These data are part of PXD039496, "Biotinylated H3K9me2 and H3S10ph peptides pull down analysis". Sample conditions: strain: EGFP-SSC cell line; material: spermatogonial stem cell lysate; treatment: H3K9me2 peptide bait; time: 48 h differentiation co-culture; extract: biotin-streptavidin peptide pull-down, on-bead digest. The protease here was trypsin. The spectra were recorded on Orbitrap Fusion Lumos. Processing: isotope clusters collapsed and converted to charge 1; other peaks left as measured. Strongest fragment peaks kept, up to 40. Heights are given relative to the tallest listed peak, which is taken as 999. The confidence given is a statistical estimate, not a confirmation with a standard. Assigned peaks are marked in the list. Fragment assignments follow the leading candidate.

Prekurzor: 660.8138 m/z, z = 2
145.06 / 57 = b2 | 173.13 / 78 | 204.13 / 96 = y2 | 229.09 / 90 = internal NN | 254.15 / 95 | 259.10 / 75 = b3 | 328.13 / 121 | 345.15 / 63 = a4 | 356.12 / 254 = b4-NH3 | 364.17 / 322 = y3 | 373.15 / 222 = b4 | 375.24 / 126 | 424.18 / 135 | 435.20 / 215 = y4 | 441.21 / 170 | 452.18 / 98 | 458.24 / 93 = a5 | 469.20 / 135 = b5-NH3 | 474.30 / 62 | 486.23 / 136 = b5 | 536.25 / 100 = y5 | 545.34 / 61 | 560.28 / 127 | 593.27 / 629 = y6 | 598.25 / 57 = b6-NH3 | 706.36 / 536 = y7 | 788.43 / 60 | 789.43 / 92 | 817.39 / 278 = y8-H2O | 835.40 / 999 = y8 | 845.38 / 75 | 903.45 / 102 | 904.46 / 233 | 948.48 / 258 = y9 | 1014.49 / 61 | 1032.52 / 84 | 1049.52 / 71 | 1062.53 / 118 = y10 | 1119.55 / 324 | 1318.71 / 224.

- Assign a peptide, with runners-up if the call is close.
  1. SGNNIELGTAC[Carbamidomethyl]GK - 0.99

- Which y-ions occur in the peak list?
  y2, y3, y4, y5, y6, y7, y8, y9 and y10.